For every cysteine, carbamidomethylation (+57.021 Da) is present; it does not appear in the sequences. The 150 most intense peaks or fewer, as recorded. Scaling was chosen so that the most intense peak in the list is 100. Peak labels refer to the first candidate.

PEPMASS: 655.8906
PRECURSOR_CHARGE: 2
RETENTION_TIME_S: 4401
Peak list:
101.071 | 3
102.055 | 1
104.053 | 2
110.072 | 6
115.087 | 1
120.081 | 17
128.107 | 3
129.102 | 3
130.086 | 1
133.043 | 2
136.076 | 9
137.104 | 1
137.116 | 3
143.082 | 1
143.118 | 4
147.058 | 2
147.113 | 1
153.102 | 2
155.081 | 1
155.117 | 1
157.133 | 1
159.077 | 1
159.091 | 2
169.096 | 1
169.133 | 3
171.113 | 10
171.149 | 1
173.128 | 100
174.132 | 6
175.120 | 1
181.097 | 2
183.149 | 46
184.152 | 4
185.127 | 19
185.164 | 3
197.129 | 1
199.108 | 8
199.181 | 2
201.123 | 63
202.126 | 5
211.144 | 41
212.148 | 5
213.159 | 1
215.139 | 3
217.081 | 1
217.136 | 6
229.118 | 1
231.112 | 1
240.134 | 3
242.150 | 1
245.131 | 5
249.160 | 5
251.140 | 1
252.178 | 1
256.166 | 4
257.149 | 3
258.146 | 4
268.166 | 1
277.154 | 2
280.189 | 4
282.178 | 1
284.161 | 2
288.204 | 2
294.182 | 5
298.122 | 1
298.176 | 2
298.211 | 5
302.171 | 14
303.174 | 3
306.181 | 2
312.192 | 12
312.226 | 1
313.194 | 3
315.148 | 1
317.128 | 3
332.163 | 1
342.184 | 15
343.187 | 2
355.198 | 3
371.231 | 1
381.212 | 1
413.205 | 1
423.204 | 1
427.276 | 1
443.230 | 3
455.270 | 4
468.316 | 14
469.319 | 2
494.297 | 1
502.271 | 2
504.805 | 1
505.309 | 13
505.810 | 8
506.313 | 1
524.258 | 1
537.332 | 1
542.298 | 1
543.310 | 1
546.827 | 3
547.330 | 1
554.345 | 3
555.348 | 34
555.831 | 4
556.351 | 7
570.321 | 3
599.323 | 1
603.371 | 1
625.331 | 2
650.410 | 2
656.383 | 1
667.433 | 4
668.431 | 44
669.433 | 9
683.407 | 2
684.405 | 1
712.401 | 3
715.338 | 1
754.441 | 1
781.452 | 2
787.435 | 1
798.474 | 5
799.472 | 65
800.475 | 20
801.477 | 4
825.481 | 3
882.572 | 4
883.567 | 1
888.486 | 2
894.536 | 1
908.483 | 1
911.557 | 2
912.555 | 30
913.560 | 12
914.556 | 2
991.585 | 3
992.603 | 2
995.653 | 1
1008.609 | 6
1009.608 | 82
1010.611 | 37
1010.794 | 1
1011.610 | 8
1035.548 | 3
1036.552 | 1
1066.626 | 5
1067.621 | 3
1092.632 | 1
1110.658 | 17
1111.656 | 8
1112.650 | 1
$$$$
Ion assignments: 104.053 M immonium, 143.118 int. GI-CO, 171.113 int. GI, 173.128 a2, 174.132 a2 isotope, 181.097 int. TP-H2O, 183.149 int. PL-CO, 184.152 int. PL-CO isotope, 185.127 y1, 197.129 int. IT-H2O, 199.108 int. TP, 201.123 b2, 202.126 b2 isotope, 211.144 int. PL, 212.148 int. PL isotope, 215.139 int. IT, 217.136 int. LM-CO, 240.134 int. LSG-H2O, 245.131 int. LM, 258.146 int. LSG, 284.161 b3-H2O, 294.182 int. ITP-H2O, 298.211 y2, 302.171 b3, 303.174 b3 isotope, 312.192 int. ITP, 313.194 int. ITP isotope, 332.163 int. MLS, 342.184 int. PLM, 343.187 int. PLM isotope, 371.231 int. LSGI, 381.212 b4-H2O, 443.230 int. TPLM, 455.270 int. PLML, 468.316 y4, 469.319 y4 isotope, 494.297 b5-H2O, 505.309 y9++, 505.810 y9++ isotope, 506.313 y9++ 2nd isotope, 537.332 y5-H2O, 542.298 int. PLMLS, 546.827 y10-H2O++, 547.330 y10-H2O++ isotope, 555.348 y5, 555.831 y10++, 556.351 y5 isotope, 599.323 int. PLMLSG, 603.371 y11-H2O++, 625.331 b6-H2O, 668.431 y6, 669.433 y6 isotope, 799.472 y7, 800.475 y7 isotope, 801.477 y7 2nd isotope, 912.555 y8, 913.560 y8 isotope, 914.556 y8 2nd isotope, 1009.608 y9, 1010.611 y9 isotope, 1011.610 y9 2nd isotope, 1110.658 y10, 1111.656 y10 isotope, 1112.650 y10 2nd isotope
Best hit: SITPLMLSGIIR[+10.0083] [very strong]
PTMs: a heavy SILAC label on R12
Elemental formula: C52[13C]6H105N11[15N]4O16S
Precursor error: -0.0 ppm
Explained intensity: 82%
Source protein: Lysine-specific demethylase 2B (KDM2B, Q8NHM5)
Location: 1112-1123
Order not shown by the fragments: S1-I2, G9-I10

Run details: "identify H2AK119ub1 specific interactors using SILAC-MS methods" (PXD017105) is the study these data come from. Material from Homo sapiens was analysed. Recorded for this sample: strain: HEK293T; material: nuclear extract pull-down; extract: mononucleosome pull-down, in-gel digest; bait: H2AK119ub1 mononucleosome and unmodified H2A mononucleosome mixed. Protein cleavage by trypsin. Peptides were fragmented with HCD and the spectra were recorded on Q Exactive.